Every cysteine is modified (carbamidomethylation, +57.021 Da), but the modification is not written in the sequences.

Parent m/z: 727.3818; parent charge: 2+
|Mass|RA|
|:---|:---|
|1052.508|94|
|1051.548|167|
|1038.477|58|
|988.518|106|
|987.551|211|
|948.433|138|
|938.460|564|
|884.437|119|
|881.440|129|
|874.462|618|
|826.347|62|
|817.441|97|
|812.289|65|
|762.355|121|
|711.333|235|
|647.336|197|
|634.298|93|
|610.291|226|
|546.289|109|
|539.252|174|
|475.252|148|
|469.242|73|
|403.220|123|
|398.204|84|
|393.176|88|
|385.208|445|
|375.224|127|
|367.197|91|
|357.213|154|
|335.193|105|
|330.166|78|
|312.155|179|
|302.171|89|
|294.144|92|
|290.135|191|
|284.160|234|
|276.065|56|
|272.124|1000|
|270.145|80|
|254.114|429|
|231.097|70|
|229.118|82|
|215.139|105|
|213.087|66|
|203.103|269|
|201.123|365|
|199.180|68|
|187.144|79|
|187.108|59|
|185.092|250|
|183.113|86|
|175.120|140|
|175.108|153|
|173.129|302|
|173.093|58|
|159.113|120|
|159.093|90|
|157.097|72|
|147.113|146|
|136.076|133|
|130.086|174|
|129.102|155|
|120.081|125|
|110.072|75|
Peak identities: y1-H2O = 129.102 | y1-NH3 = 130.086 | y1 = 147.113 | TA internal = 173.093 | SI-CO internal = 173.129 | a2 = 175.108 | SI-H2O internal = 183.113 | b2-H2O = 185.092 | IT-CO internal = 187.144 | SI internal = 201.123 | b2 = 203.103 | IT internal = 215.139 | b3-H2O = 272.124 | TSI-H2O internal = 284.160 | b3 = 290.135 | TSI internal = 302.171 | y3 = 335.193 | a4 = 375.224 | b4-H2O = 385.208 | b4 = 403.220 | y5-CH4SO = 475.252 | y5 = 539.252 | y6-CH4SO = 546.289 | y6 = 610.291 | y7-CH4SO = 647.336 | y7 = 711.333 | y9-CH4SO = 817.441 | y10-CH4SO = 874.462 | y9 = 881.440 | y10 = 938.460 | y11-CH4SO = 987.551 | y11 = 1051.548
Leading candidate: TTSIIGGITAGM[Oxidation]STK
Estimated confidence: secure, 99%
Not ruled out: -
Theoretical neutral mass: 1452.7494 Da; Share of listed intensity explained: 69%; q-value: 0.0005; Protein match: SFRICE_000077 (LOC118278468, A0A2H1X2V1); Residues: 252-266; Species: Spodoptera frugiperda; Measured neutral mass: 1452.749 Da; Stretches of unproven order: G7-I8, G11-M12, S13-T14

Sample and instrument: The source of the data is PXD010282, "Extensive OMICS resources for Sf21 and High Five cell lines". Organisms in this study: Spodoptera frugiperda and Trichoplusia ni. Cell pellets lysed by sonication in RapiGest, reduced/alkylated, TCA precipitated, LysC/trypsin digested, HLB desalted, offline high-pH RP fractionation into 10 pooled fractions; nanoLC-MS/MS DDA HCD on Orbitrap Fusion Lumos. Conditions of this sample: strain: Sf21; material: cells; extract: tryptic peptides, high pH reversed-phase prefractionated; method: MaxQuant Andromeda peak list, HCD FTMS. Digestion of the proteins employed trypsin. Fragments with a clear isotope pattern were recalculated as singly charged ions.